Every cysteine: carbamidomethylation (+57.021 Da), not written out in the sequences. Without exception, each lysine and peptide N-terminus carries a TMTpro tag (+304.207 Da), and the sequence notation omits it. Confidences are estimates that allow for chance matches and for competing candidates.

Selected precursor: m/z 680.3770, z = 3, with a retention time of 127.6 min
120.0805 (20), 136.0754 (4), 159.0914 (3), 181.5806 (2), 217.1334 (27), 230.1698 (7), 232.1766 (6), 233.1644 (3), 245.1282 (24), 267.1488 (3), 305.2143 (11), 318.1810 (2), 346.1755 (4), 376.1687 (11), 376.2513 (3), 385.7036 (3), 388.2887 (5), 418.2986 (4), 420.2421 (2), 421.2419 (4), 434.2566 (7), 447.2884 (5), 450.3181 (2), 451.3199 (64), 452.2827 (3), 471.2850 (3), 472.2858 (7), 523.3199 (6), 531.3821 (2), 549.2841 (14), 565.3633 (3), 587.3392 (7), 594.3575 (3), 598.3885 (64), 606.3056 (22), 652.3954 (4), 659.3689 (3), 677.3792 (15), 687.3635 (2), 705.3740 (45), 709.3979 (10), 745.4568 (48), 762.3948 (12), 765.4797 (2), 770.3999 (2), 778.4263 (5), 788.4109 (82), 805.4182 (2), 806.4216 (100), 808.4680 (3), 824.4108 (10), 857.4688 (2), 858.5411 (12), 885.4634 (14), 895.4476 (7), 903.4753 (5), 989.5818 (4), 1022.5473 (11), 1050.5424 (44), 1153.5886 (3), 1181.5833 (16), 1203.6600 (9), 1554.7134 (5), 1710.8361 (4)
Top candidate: EDGVTPFMIFFK - 99%
Formula: C85[13C]14H149N15[15N]4O24S
Calculated mass: 2038.1095 Da
Bonds covered: 11 of 11
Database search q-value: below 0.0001
From protein: Translationally-controlled tumor protein (Tpt1, P63028)
Taxon: Mus musculus
Observed mass: 2038.109 Da
Order not shown by the fragments: none
Labelled peaks: 806.4216 b5, 788.4109 b5-H2O, 451.3199 y1, 598.3885 y2, 745.4568 y3, 705.3740 b4, 1050.5424 b7, 217.1334 internal-PF-CO, 245.1282 internal-PF, 606.3056 b3, 120.0805 F immonium, 1181.5833 b8, 677.3792 a4, 885.4634 b6-H2O, 549.2841 b2, 858.5411 y4, 376.1687 internal-PFM, 1022.5473 a7, 305.2143 cleaved tag, 434.2566 b1, 778.4263 a5, 903.4753 b6, 989.5818 y5, 346.1755 internal-TPF, 659.3689 y8-NH3++, 1153.5886 a8, 687.3635 b4-H2O

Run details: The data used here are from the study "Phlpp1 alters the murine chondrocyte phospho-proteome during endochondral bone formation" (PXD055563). The sample originates from Mus musculus. Conditions of this sample: material: chondrocytes; extract: total protein (unenriched); fraction: 06. The peptides result from digestion with trypsin. Instrument used: Orbitrap Fusion Lumos.